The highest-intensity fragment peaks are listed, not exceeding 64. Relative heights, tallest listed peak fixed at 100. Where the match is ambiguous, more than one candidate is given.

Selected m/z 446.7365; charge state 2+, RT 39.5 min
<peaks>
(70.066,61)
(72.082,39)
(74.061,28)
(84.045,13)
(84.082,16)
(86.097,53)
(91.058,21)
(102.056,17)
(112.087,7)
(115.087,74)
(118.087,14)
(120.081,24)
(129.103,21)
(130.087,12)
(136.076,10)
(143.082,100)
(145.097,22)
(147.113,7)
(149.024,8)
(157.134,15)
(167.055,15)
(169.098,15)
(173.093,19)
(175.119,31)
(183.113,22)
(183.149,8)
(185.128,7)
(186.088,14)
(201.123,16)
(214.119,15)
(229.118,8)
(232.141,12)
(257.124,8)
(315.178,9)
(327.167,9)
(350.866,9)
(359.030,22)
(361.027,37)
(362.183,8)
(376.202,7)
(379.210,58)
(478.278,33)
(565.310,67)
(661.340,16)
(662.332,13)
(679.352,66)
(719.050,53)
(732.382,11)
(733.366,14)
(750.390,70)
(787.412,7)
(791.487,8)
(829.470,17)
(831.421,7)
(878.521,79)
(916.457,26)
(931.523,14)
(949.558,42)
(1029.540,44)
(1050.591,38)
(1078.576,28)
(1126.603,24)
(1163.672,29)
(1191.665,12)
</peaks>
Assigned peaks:
| m/z | ion |
|---|---|
| 72.082 | V immonium |
| 112.087 | R-NH3 immonium |
| 115.087 | a2 |
| 120.081 | F immonium |
| 143.082 | b2 |
| 175.119 | y1 |
| 186.088 | internal AN |
| 214.119 | b3 |
| 232.141 | y2 |
| 257.124 | internal AAN |
| 362.183 | y3-NH3 |
| 379.210 | y3 |
| 478.278 | y4 |
| 565.310 | y5 |
| 662.332 | y6-NH3 |
| 679.352 | y6 |
| 732.382 | y7-H2O |
| 733.366 | y7-NH3 |
| 750.390 | y7 |
Peptide: AAANSVFGR
Estimated probability: 99%
PTMs: none | Calculated monoisotopic mass: 891.4563 Da | Precursor error: +2.4 ppm | Backbone bonds with an ion: 7 of 8 | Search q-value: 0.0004 | Protein match: DNA replication licensing factor MCM5 (MCM5, P33992) | Residues: 486-494 | Order not shown by the fragments: none

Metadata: Organism of origin: Homo sapiens. Experimental condition: extract: MHC class I immunoprecipitated peptides. No protease step here; the peptides were measured undigested. Mass spectrometer: orbitrap.